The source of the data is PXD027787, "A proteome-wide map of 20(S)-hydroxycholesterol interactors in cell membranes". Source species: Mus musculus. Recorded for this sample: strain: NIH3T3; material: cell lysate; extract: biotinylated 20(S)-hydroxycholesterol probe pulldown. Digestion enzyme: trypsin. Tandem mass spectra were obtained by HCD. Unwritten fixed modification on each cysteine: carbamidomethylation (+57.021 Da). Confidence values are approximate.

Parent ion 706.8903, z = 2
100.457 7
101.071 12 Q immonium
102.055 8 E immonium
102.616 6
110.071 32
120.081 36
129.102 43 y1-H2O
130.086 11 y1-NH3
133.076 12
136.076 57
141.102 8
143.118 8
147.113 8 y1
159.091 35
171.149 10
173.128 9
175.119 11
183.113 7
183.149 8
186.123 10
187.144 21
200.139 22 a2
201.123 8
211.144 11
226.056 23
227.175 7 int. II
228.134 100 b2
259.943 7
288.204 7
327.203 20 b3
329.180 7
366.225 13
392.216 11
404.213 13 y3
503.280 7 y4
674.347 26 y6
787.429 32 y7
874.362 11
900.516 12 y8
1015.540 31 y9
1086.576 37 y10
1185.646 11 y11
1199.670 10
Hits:
1. INVADIINGVQEK (99%)
Modified residues: none
Chemical formula: C61H105N17O21
Calculated mass: 1411.7671 Da
Error: -0.7 ppm
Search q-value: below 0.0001